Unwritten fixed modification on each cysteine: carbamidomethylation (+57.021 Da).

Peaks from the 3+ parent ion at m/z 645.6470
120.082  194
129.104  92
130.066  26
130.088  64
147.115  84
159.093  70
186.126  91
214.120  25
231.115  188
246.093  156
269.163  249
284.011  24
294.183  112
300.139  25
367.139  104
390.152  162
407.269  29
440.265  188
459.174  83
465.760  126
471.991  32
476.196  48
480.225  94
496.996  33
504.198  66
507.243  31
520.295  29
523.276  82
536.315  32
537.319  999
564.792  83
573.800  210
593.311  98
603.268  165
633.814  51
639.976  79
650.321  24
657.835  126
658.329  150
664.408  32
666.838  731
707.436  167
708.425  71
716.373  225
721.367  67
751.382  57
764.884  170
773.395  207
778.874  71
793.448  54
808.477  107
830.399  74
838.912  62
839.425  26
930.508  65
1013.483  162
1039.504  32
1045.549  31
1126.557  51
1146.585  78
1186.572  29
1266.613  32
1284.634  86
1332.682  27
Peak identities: 147.115 -> y1; 294.183 -> y2; 407.269 -> y3; 536.315 -> y4; 664.408 -> y5; 793.448 -> y6; 930.508 -> y7; 465.760 -> y7++; 1045.549 -> y8; 523.276 -> y8++; 1146.585 -> y9; 573.800 -> y9++; 1332.682 -> y10; 666.838 -> y10++; 716.373 -> y11++; 773.395 -> y12++; 838.912 -> y13++; 390.152 -> b3; 504.198 -> b4; 603.268 -> b5; 129.104 -> y1-H2O; 130.088 -> y1-NH3; 564.792 -> y9-H2O++; 657.835 -> y10-H2O++; 658.329 -> y10-NH3++; 764.884 -> y12-NH3++; 830.399 -> y13-NH3++; 231.115 -> a2; 639.976 -> p-NH3+++; 186.126 -> int(NV-CO); 214.120 -> int(NV); 246.093 -> int(MN); 120.082 -> F immonium; 159.093 -> W immonium
Suggested sequence: [Gln->pyro-Glu]-QFMNVWTDHEKEIFK
ID confidence: very high, 99%
Modified residues: cyclisation to pyroglutamate on the N-terminus; Molecular formula: C90H127N21O25S; Calculated mass: 1933.9033 Da; Observed mass: 1933.919 Da; Stretches of unproven order: Q1-F2

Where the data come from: The analysed material came from Homo sapiens. Enzyme: trypsin. Method used for fragmentation: HCD.